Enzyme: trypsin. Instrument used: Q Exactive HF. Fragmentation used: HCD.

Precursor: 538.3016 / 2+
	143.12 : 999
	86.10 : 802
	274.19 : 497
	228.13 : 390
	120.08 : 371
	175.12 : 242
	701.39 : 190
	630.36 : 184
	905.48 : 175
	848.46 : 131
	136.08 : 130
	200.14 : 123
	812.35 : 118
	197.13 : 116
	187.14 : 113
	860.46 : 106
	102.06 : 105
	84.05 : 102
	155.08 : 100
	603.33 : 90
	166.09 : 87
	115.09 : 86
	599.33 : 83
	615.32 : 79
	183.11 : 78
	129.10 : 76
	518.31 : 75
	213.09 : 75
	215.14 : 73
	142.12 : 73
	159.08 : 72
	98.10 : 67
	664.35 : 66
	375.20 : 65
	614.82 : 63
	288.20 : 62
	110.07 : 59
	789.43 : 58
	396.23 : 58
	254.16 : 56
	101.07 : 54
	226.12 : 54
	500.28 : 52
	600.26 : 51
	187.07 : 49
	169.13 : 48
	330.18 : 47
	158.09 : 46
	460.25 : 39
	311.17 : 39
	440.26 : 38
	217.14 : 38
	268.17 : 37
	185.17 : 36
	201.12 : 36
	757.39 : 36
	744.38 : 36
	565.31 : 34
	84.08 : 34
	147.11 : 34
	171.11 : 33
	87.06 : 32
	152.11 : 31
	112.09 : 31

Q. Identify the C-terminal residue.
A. Arginine (R).

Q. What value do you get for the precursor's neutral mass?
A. A neutral mass of 1074.589 Da follows from (m/z − 1.00728) × 2.

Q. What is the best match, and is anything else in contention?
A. [Carbamidomethyl]-LGFAGIADVR - 85%

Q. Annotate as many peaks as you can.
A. L/I immonium (86.10), R-17 immonium (112.09), F immonium (120.08), a(1) (143.12), y(1)-17 (158.09), AD-28 internal (159.08), b(1) (171.11), y(1) (175.12), AD internal (187.07), a(2) (200.14), b(2) (228.13), y(2) (274.19), b(3) (375.20), y(4) (460.25), y(6) (630.36), y(7) (701.39), y(8) (848.46), y(9) (905.48)

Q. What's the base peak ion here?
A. At m/z 143.12 the ion is a(1), which denotes the first residue (L), charge 1+, minus CO.

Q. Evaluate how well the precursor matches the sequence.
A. Computed m/z 538.2984, giving +6.0 ppm error.

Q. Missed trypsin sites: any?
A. None present.

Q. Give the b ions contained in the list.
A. b1, b2 and b3.